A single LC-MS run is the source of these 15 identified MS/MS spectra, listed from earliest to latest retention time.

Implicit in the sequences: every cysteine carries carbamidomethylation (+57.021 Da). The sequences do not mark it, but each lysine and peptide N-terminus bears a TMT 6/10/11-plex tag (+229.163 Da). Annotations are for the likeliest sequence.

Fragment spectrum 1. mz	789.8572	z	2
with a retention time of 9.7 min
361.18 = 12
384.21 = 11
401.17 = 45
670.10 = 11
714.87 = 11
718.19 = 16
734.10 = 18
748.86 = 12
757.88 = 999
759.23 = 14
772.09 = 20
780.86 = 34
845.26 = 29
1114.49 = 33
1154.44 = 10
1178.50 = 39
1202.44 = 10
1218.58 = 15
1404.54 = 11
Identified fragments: 401.17 is y3 +PER, 361.18 is b1 +M, 1178.50 is b10, 1404.54 is b12 +PE, 780.86 is precursor-H2O++
Likeliest peptide: MGPSGGEGM(ox)EPER
ID confidence: 85%
Lower-ranked matches: none found

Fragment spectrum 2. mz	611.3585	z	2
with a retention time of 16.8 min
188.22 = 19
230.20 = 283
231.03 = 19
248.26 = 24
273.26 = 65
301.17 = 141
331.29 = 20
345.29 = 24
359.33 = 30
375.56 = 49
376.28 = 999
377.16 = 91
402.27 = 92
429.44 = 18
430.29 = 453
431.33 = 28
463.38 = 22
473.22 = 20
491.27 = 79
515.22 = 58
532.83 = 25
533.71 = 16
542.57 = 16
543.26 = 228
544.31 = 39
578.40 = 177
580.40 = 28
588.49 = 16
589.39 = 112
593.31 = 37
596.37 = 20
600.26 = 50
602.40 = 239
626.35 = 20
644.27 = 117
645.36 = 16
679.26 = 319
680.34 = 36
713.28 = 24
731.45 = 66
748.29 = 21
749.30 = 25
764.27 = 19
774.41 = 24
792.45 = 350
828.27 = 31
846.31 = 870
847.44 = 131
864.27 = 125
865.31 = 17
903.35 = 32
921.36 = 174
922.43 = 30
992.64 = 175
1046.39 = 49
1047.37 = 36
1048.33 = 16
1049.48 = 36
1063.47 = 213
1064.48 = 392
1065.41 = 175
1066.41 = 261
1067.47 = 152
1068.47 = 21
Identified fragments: 376.28 is y1 +K, 491.27 is y2 +D, 578.40 is y3 +S, 679.26 is y4 +T, 792.45 is y5 +L, 921.36 is y6 +E, 301.17 is b1 +A, 430.29 is b2 +E, 543.26 is b3 +L, 644.27 is b4 +T, 731.45 is b5 +S, 846.31 is b6 +D, 359.33 is y1-NH3, 774.41 is y5-H2O, 903.35 is y6-H2O, 626.35 is b4-H2O, 713.28 is b5-H2O, 828.27 is b6-H2O, 273.26 is a1, 402.27 is a2, 515.22 is a3, 602.40 is precursor-H2O++, 377.16 is y1 isotope, 431.33 is b2 isotope, 544.31 is b3 isotope, 645.36 is b4 isotope, 680.34 is y4 isotope, 847.44 is b6 isotope, 922.43 is y6 isotope
Likeliest peptide: AELTSDK
ID confidence: 99%
Lower-ranked matches: none found

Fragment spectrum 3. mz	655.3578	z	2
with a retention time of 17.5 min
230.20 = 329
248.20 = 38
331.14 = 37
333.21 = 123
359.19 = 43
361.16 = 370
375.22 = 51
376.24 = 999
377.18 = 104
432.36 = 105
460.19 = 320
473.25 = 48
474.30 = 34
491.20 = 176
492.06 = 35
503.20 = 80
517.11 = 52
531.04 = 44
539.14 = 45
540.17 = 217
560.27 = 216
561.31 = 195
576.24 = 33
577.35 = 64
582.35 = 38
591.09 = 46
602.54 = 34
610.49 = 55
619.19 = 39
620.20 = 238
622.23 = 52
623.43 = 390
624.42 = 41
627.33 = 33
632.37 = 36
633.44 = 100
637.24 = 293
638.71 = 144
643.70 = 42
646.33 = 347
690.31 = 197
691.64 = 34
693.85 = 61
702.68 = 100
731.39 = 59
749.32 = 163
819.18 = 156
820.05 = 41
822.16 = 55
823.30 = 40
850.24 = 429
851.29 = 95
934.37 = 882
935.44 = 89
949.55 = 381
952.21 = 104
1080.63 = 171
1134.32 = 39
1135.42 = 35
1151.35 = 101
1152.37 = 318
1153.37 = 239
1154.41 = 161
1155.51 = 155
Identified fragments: 376.24 is y1 +K, 491.20 is y2 +D, 620.20 is y3 +E, 749.32 is y4 +E, 375.22 is y4++, 377.18 is b1 +M(ox), 561.31 is b3 +LA, 690.31 is b4 +E, 934.37 is b6 +ED, 359.19 is y1-NH3, 731.39 is y4-H2O, 646.33 is precursor-H2O++, 492.06 is y2 isotope, 935.44 is b6 isotope
Likeliest peptide: M(ox)LAEEDK
ID confidence: 99%
Lower-ranked matches: none found

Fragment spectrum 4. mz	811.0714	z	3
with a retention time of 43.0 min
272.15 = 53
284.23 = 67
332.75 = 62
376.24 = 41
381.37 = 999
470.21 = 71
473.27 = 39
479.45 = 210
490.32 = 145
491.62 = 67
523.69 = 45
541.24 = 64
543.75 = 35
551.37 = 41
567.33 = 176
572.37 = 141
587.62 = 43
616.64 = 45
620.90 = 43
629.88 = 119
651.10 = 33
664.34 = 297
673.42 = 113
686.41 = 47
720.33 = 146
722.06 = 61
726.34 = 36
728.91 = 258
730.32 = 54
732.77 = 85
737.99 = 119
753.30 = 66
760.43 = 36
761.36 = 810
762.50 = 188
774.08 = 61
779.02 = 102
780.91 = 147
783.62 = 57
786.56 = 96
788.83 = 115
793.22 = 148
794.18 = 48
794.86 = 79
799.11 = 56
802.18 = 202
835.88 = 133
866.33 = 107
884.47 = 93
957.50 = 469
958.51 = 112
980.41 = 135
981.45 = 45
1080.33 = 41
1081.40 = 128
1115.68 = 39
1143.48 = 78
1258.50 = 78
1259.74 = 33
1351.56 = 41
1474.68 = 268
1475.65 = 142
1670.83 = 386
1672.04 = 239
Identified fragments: 272.15 is y2 +PR, 470.21 is y4 +PT, 567.33 is y5 +P, 284.23 is y5++, 664.34 is y6 +P, 332.75 is y6++, 761.36 is y7 +P, 381.37 is y7++, 957.50 is y9 +PV, 479.45 is y9++, 543.75 is y10++ +E, 726.34 is y13++ +YDS, 783.62 is y14++ +N, 551.37 is b3 +GYT, 753.30 is b5 +SD, 866.33 is b6 +L, 980.41 is b7 +N, 1143.48 is b8 +Y, 572.37 is b8++, 1258.50 is b9 +D, 629.88 is b9++, 673.42 is b10++ +S, 1474.68 is b11 +E, 737.99 is b11++, 786.56 is b12++ +P, 1670.83 is b13 +V, 835.88 is b13++, 884.47 is b14++ +P, 728.91 is b11-H2O++, 762.50 is y7 isotope, 958.51 is y9 isotope, 1475.65 is b11 isotope
Likeliest peptide: GYTSDLNYDSEPVPPPPTPR
ID confidence: 99%
Lower-ranked matches: none found

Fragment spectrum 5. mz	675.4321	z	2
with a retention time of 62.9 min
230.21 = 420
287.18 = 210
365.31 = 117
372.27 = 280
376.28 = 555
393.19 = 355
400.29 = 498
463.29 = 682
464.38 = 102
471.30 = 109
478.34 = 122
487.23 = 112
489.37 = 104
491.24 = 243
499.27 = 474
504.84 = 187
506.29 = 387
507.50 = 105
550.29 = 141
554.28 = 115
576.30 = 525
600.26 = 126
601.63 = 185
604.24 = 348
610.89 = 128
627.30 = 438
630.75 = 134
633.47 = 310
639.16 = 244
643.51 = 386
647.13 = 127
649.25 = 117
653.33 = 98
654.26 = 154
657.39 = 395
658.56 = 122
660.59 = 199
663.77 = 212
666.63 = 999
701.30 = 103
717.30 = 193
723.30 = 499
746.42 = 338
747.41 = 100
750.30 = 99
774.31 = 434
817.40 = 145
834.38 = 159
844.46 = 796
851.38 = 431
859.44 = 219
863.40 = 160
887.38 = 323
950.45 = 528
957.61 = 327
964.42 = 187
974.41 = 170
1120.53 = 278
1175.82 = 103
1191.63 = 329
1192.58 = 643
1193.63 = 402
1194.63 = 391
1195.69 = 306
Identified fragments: 376.28 is y1 +K, 489.37 is y2 +L, 633.47 is y4 +GS, 746.42 is y5 +L, 859.44 is y6 +I, 491.24 is b2 +NF, 604.24 is b3 +I, 717.30 is b4 +L, 774.31 is b5 +G, 974.41 is b7 +SL, 471.30 is y2-H2O, 463.29 is a2, 576.30 is y3 or a3, 666.63 is precursor-H2O++, 747.41 is y5 isotope
Likeliest peptide: NFILGSLK
ID confidence: 99%
Lower-ranked matches: none found

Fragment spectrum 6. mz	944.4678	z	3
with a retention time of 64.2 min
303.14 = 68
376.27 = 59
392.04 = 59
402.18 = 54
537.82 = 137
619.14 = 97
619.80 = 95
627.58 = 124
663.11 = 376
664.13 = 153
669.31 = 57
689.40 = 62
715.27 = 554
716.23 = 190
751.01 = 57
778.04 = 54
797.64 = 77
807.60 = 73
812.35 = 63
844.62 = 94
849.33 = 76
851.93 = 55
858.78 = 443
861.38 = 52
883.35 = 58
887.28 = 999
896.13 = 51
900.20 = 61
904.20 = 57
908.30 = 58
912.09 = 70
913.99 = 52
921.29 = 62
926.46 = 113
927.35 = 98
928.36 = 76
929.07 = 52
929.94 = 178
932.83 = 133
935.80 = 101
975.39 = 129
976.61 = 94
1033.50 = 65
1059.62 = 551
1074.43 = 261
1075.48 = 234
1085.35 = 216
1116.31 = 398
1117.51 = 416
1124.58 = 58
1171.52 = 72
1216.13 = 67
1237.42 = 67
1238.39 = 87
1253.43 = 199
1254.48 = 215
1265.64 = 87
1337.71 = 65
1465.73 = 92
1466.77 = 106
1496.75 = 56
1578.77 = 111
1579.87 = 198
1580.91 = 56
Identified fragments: 303.14 is y2 +QR, 663.11 is y5 +CAE, 1116.31 is y10, 1253.43 is y11 +H, 627.58 is y11++, 797.64 is y14++ +VEI, 929.07 is y16++ +VY, 402.18 is b2 +GD, 715.27 is b5 +VVD, 812.35 is b6 +P, 975.39 is b7 +Y, 1074.43 is b8 +V, 537.82 is b8++, 1237.42 is b9 +Y, 1465.73 is b11 +VE, 1578.77 is b12 +I, 858.78 is b13++ +H, 887.28 is b14++ +G, 1085.35 is b18++, 664.13 is y5 isotope, 716.23 is b5 isotope
Likeliest peptide: GDVVDPYVYVEIHGIPADCAEQR
ID confidence: 99%
Lower-ranked matches: none found

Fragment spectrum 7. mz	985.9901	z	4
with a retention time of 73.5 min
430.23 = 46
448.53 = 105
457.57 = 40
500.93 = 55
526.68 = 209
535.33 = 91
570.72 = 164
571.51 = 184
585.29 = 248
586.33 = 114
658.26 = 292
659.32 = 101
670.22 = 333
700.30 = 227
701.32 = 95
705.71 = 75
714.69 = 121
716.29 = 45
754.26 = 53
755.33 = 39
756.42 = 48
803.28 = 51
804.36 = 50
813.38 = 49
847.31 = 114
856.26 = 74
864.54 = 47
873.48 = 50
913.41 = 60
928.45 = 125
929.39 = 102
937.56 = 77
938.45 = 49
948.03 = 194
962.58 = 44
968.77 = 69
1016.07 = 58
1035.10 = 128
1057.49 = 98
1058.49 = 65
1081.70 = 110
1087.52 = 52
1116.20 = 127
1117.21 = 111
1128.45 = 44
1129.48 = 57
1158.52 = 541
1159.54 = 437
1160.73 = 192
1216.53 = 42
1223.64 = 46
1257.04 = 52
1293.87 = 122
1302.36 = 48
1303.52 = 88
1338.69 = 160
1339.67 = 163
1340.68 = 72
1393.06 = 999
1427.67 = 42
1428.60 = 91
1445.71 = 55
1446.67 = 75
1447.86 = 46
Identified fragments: 585.29 is y5, 700.30 is y6 +D, 813.38 is y7 +I, 928.45 is y8 +D, 1057.49 is y9 +E, 1128.45 is y10 +A, 1338.69 is y12 +PL, 670.22 is y12++, 1116.20 is y21++, 1216.53 is y23++ +SL, 1427.67 is y28++, 430.23 is b2 +AE, 658.26 is b4 +PM, 913.41 is b7 +PSA, 1087.52 is b9 +SS, 1158.52 is b10 +A, 586.33 is y5 isotope, 659.32 is b4 isotope, 701.32 is y6 isotope, 1058.49 is y9 isotope, 1159.54 is b10 isotope, 1339.67 is y12 isotope
Likeliest peptide: AEPMPSASSAPPASSLYSSPVNSSAPLAEDIDPELAR
ID confidence: 90%
Lower-ranked matches: none found

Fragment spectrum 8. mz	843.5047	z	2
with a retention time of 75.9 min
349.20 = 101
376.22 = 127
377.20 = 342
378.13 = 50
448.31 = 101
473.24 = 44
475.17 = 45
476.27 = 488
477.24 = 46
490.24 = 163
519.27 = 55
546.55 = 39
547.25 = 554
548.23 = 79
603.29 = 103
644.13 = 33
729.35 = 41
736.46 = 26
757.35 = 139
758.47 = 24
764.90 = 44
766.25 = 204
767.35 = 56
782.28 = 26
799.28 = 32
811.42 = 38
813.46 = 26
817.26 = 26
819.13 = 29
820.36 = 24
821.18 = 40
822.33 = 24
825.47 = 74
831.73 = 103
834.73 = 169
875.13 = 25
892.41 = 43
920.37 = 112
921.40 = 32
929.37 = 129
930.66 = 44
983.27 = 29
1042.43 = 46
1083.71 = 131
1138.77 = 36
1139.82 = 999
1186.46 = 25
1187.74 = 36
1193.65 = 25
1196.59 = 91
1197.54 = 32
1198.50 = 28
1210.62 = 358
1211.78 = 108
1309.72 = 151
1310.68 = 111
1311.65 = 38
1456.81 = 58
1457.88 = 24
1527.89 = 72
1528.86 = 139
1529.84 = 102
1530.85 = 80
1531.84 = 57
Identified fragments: 376.22 is y1 +K, 490.24 is y2 +N, 603.29 is y3 +I, 766.25 is y4 +Y, 929.37 is y5 +Y, 1139.82 is y7 +PL, 1210.62 is y8 +A, 1309.72 is y9 +V, 377.20 is b1 +F, 476.27 is b2 +V, 547.25 is b3 +A, 757.35 is b5 +PL, 920.37 is b6 +Y, 1083.71 is b7 +Y, 1196.59 is b8 +I, 1310.68 is b9 +N, 473.24 is y2-NH3, 1193.65 is y8-NH3, 349.20 is a1, 448.31 is a2, 519.27 is a3, 834.73 is precursor-H2O++, 378.13 is b1 isotope, 477.24 is b2 isotope, 548.23 is b3 isotope, 758.47 is b5 isotope, 767.35 is y4 isotope, 921.40 is b6 isotope, 1197.54 is b8 isotope, 1211.78 is y8 isotope, 1311.65 is b9 isotope
Likeliest peptide: FVAPLYYINK
ID confidence: 99%
Lower-ranked matches: none found

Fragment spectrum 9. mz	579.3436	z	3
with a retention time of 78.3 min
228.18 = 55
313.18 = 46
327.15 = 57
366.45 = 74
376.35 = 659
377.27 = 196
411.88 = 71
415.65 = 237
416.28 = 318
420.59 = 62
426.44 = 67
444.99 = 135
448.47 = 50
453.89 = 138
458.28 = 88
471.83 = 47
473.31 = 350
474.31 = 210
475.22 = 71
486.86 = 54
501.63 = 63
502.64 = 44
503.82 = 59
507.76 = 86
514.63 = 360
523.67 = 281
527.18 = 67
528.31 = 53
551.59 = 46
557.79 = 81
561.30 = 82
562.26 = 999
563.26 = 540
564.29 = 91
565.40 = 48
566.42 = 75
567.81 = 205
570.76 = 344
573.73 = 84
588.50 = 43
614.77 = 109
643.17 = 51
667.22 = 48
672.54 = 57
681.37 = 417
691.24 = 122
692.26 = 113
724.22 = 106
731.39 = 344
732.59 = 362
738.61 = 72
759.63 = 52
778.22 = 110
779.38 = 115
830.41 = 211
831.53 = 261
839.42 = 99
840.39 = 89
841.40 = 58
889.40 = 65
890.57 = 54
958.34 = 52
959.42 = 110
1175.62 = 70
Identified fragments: 376.35 is y1 +K, 562.26 is y2 +W, 691.24 is y3 +E, 778.22 is y4 +S, 453.89 is y5++ +Q, 1175.62 is y8 +GLV, 588.50 is y8++, 561.30 is b3 +FAL, 731.39 is b5 +GL, 830.41 is b6 +V, 415.65 is b6++, 958.34 is b7 +Q, 523.67 is b8++ +S, 681.37 is b10++ +EW, 889.40 is y5-NH3
Likeliest peptide: FALGLVQSEWK
ID confidence: 99%
Lower-ranked matches: none found

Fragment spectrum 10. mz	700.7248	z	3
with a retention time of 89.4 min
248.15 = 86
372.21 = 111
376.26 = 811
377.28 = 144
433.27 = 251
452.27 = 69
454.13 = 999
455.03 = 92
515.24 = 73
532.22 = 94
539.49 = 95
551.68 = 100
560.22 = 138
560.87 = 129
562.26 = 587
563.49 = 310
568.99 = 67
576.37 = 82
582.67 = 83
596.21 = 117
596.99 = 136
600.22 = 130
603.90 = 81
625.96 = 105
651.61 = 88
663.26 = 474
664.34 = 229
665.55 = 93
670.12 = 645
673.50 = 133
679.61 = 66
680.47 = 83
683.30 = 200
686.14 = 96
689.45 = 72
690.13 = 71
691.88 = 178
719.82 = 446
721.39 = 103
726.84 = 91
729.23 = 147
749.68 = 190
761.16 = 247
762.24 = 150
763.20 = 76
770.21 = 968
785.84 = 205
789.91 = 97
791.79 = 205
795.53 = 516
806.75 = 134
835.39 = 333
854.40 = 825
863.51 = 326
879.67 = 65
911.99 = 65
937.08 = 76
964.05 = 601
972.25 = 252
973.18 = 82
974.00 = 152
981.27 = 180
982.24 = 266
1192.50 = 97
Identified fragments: 376.26 is y1 +K, 562.26 is y2 +W, 663.26 is y3 +T, 560.22 is y7++, 690.13 is y9++ +PY, 721.39 is b4, 981.27 is b6 +PY, 596.21 is b8++ +PL, 670.12 is b9++ +F, 719.82 is b10++ +V, 770.21 is b11++ +T, 664.34 is y3 isotope
Likeliest peptide: FTNEPYPLFVTWK
ID confidence: 99%
Lower-ranked matches: none found

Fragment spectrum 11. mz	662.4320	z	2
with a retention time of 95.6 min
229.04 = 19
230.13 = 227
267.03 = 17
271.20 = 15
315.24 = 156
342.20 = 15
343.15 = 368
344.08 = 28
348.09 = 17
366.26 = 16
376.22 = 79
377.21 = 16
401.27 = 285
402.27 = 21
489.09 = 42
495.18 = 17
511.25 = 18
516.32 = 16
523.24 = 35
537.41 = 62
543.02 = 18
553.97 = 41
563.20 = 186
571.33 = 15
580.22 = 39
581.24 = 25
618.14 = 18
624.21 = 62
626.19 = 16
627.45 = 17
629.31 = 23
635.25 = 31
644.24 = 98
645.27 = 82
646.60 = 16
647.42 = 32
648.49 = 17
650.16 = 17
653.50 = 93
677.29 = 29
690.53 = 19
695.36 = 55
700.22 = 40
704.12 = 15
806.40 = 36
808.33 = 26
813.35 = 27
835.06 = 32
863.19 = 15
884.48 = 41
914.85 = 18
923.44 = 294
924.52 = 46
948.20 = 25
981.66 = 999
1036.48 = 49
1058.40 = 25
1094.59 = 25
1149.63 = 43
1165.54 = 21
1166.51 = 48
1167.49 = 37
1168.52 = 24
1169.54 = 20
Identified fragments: 401.27 is y3 +LLR, 629.31 is y5 +LD, 700.22 is y6 +A, 813.35 is y7 +I, 884.48 is y8 +A, 981.66 is y9 +P, 343.15 is b1 +L, 624.21 is b4 +PAI, 695.36 is b5 +A, 808.33 is b6 +L, 923.44 is b7 +D, 1036.48 is b8 +L, 1149.63 is b9 +L, 677.29 is b5-H2O, 315.24 is a1 or y5++, 653.50 is precursor-H2O++, 402.27 is y3 isotope, 924.52 is b7 isotope
Likeliest peptide: LPAIALDLLR
ID confidence: 99%
Lower-ranked matches: none found

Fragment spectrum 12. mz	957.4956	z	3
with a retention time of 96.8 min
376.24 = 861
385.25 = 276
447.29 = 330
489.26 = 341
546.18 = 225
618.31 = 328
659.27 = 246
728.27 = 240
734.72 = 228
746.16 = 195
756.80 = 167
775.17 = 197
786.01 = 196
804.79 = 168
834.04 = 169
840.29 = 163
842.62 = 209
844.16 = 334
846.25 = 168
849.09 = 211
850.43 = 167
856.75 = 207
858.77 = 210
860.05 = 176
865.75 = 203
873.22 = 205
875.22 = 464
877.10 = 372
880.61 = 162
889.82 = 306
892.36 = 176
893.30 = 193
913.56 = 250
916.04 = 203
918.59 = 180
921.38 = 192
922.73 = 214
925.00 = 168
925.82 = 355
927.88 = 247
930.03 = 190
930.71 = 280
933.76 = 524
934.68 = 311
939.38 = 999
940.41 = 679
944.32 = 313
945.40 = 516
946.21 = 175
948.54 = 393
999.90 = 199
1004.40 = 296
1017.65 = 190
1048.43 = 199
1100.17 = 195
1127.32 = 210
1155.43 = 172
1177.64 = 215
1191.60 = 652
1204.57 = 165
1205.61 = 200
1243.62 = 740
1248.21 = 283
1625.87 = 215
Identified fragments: 376.24 is y1 +K, 489.26 is y2 +L, 618.31 is y3 +E, 875.22 is y5 +EQ, 1004.40 is y6 +E, 873.22 is y12++, 850.43 is b5, 756.80 is b10++, 877.10 is b12++ +IQ, 933.76 is b13++ +L, 1127.32 is b16++ +EEQ, 1191.60 is b17++ +E, 728.27 is y4-H2O, 925.00 is b13-H2O++, 1248.21 is b18++ or y18-H2O++
Likeliest peptide: QTFEDYLEEQIQLEEQELK
ID confidence: 99%
Lower-ranked matches: none found

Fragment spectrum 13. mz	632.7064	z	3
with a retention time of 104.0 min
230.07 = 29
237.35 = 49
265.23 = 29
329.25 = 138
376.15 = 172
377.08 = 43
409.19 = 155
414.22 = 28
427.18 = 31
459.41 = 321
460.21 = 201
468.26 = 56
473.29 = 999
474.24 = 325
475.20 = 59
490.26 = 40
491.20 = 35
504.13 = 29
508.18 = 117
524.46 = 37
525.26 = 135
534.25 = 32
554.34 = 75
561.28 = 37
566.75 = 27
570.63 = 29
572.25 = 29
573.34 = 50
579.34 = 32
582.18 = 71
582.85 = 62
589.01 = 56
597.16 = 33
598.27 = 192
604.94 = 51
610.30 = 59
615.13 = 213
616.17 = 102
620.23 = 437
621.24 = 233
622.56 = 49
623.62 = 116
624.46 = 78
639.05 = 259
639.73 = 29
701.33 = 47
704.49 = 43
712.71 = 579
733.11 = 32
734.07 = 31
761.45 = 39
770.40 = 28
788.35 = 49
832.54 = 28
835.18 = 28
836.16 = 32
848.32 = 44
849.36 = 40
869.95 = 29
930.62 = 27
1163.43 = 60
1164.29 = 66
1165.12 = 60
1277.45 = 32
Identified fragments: 376.15 is y1 +K, 473.29 is y2 +P, 620.23 is y3 +F, 848.32 is y5 +DI, 598.27 is y8++ +SFL, 329.25 is b1 +V, 554.34 is b3 +PQ, 701.33 is b4 +F, 788.35 is b5 +S, 468.26 is b6++ +F, 525.26 is b7++ +L, 1163.43 is b8 +D, 639.05 is b9++ +I, 712.71 is b10++ +F, 409.19 is b2-NH3, 770.40 is b5-H2O, 459.41 is b6-H2O++, 377.08 is y1 isotope, 474.24 is y2 isotope, 621.24 is y3 isotope
Likeliest peptide: VPQFSFLDIFPK
ID confidence: 99%
Lower-ranked matches: none found

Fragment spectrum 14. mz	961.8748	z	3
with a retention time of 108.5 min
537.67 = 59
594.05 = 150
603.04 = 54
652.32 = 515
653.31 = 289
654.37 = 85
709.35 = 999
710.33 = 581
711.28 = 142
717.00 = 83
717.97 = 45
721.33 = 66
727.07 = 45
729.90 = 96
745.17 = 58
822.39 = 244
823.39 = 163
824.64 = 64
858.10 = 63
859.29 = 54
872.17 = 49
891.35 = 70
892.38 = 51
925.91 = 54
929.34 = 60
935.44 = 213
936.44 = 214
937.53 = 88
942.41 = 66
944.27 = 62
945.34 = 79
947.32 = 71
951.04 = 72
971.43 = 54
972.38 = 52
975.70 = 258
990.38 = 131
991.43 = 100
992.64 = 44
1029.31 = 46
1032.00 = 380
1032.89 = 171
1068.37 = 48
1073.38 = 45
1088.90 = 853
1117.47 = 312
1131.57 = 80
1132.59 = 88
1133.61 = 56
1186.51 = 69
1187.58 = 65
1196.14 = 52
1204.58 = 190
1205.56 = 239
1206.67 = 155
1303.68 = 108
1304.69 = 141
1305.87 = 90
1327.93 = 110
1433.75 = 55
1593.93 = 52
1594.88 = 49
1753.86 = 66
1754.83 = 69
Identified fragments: 652.32 is y6, 709.35 is y7 +G, 822.39 is y8 +L, 935.44 is y9 +L, 1131.57 is y11 +PV, 947.32 is y17++, 721.33 is b5, 891.35 is b7 +GL, 990.38 is b8 +V, 1204.58 is b10 +TI, 1303.68 is b11 +V, 717.00 is b12++ +E, 1032.00 is b17++, 1186.51 is b10-H2O, 653.31 is y6 isotope, 710.33 is y7 isotope, 823.39 is y8 isotope, 892.38 is b7 isotope, 991.43 is b8 isotope, 1187.58 is b10-H2O isotope
Likeliest peptide: FSSAVGLVTIVECCPVLLGPPLLGR
ID confidence: 90%
Lower-ranked matches: none found

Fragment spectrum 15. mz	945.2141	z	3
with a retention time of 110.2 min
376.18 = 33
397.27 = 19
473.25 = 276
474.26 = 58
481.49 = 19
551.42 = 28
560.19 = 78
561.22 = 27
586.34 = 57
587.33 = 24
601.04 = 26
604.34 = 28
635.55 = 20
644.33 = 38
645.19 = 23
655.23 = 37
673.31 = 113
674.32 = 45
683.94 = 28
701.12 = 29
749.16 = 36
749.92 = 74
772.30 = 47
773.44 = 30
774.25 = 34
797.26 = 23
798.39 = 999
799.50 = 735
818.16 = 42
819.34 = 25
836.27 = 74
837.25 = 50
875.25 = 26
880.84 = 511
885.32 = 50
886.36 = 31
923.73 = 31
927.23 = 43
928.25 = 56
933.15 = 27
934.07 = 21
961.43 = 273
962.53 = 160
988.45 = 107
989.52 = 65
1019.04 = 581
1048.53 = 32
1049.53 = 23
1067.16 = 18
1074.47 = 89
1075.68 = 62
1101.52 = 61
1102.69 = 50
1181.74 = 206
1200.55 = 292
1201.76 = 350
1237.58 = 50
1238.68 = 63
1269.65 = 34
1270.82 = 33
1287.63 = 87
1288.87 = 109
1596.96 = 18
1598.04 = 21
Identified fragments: 376.18 is y1 +K, 473.25 is y2 +P, 586.34 is y3 +I, 798.39 is y5 +PD, 961.43 is y6 +Y, 1074.47 is y7 +L, 1237.58 is y8 +Y, 474.26 is b2 +IM, 875.25 is b6, 988.45 is b7 +I, 1101.52 is b8 +L, 1200.55 is b9 +V, 1287.63 is b10 +S, 644.33 is b10++, 1596.96 is b13 +PLV, 880.84 is b14++ +Y, 1019.04 is b16++ +LY, 1269.65 is b10-H2O, 683.94 is b11-H2O++, 587.33 is y3 isotope, 962.53 is y6 isotope, 989.52 is b7 isotope, 1102.69 is b8 isotope, 1270.82 is b10-H2O isotope, 1598.04 is b13 isotope
Likeliest peptide: IMDATNILVSPLVYLYPDIPK
ID confidence: 99%
Lower-ranked matches: none found

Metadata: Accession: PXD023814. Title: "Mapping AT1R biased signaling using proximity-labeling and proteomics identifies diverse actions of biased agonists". The sample derives from Homo sapiens. The study maps proteins near the angiotensin II type 1 receptor (AT1R) after stimulation with six ligands of different bias (full agonist, partial agonist, G protein-biased and beta-arrestin-biased agonists) at 90 s, 10 min and 60 min, using APEX peroxidase proximity labeling in receptor-overexpressing cells. Biotinylated proteins were enriched and quantified by multiplexed TMT proteomics, with four independent experiments per time point. Doxycycline-induced AT1R-APEX cells, biotin-phenol/H2O2 labeling, TCA precipitation, streptavidin enrichment, LysC/trypsin on-bead digestion, SL-TMT labeling and pooling, Sep-Pak C18; Orbitrap Fusion / Fusion Lumos LC-MS/MS. Conditions of this sample: material: cells (streptavidin-enriched proximity-labeled proteins); genotype: doxycycline-inducible AT1R-APEX overexpression; extract: biotin-streptavidin enrichment; method: TMT multiplexed labeling, Orbitrap. Proteins were proteolysed with trypsin. The data were collected using CID fragmentation. Fragments were measured at unit resolution, so match them within 0.5 m/z.